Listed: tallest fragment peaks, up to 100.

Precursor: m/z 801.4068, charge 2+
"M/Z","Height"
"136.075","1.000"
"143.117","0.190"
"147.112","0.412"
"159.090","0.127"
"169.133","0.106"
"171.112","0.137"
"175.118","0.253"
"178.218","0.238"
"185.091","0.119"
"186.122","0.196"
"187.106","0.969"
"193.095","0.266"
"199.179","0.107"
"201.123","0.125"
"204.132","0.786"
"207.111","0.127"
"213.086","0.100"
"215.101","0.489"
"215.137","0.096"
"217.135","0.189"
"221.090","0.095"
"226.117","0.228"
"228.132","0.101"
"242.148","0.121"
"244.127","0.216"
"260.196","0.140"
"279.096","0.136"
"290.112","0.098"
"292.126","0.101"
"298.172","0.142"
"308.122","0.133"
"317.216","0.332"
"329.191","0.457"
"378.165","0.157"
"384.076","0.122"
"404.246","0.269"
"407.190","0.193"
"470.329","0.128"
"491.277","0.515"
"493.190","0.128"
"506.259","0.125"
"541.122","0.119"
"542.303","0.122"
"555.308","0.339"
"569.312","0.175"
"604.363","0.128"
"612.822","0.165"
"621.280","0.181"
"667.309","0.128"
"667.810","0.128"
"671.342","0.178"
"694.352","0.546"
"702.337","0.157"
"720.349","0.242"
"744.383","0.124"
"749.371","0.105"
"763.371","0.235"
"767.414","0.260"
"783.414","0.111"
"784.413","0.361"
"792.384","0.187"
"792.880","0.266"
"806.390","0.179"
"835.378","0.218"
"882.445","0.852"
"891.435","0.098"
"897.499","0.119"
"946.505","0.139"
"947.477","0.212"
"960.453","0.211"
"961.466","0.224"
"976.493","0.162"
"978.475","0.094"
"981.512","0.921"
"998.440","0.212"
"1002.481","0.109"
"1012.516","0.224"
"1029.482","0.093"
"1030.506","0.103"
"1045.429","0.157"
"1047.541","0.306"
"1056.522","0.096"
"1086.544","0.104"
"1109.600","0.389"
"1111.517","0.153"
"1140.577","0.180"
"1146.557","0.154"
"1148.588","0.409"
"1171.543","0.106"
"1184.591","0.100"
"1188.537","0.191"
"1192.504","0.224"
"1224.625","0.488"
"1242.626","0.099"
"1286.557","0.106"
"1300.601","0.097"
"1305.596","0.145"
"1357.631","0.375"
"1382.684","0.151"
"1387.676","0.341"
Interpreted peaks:
136.08	immonium Y
187.11	a2
981.51	y9
882.45	y8
204.13	y2
694.35	y12^2+
491.28	y5
215.10	b2
1224.63	y11
147.11	y1
1109.60	y10
1387.68	y12
555.31	y10^2+
317.22	y3
404.25	y4
792.88	p-NH3^2+
767.41	y7
720.35	b6
835.38	b7
244.13	internal DK
998.44	b8
186.12	y2-H2O
407.19	internal YDK
143.12	internal LG-CO
792.38	p-H2O^2+
621.28	b5
612.82	y11^2+
702.34	b6-H2O
378.17	b3
1111.52	b9
171.11	internal LG
279.10	internal YD
604.36	y6
493.19	b4
506.26	internal VYDK
201.12	internal LS
Assignment: DVYDKVDYLSSLGK
Reliability: 99%
Elemental formula: C72H112N16O25
Precursor error: +0.4 ppm
Bonds covered: 12 of 13
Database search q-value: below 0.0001
Protein: Flotillin-2 (FLOT2, Q14254)
Protein positions: 156-169
Measured neutral mass: 1600.799 Da

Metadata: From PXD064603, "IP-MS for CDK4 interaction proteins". The biological source of the sample is Homo sapiens. Proteolysis: trypsin. Recorded with HCD fragmentation (instrument: Orbitrap Fusion Lumos).